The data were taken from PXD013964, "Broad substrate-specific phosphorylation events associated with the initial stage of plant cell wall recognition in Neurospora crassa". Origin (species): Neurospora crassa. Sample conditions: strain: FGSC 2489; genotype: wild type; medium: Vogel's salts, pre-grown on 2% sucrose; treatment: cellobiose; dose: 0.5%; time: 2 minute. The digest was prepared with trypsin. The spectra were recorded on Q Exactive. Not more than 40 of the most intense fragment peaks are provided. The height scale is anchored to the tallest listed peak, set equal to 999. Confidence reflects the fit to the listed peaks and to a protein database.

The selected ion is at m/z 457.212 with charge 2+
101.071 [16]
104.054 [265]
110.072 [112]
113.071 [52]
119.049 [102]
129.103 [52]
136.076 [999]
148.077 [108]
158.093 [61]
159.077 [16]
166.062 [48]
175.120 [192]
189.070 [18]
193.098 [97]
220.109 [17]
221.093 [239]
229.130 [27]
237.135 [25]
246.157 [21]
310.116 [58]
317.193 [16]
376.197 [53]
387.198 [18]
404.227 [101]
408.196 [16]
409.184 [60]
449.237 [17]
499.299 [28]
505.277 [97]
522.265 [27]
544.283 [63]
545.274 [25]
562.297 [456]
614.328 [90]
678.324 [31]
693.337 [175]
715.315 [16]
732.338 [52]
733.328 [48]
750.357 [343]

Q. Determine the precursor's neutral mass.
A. 912.409 Da, calculated as (m/z − 1.00728) × 2.

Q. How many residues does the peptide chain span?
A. Residue count: 9.

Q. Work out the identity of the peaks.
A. {"y(1) +R": 175.120, "y(2) +A": 246.157, "y(3) +A": 317.193, "y(4) +S": 404.227, "y(5) +T": 505.277, "y(6) +G": 562.297, "y(7) +M": 693.337, "y(8) +G": 750.357, "b(2) +YG": 221.093, "y(1)-NH3": 158.093, "y(2)-NH3": 229.130, "y(4)-NH3": 387.198, "y(6)-H2O": 544.283, "y(6)-NH3": 545.274, "y(8)-NH3": 733.328, "a(2)": 193.098, "int GT": 159.077, "int GM": 189.070, "Imm-M": 104.054, "Imm-Y": 136.076}

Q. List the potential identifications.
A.
1. YGMGTSAAR	99%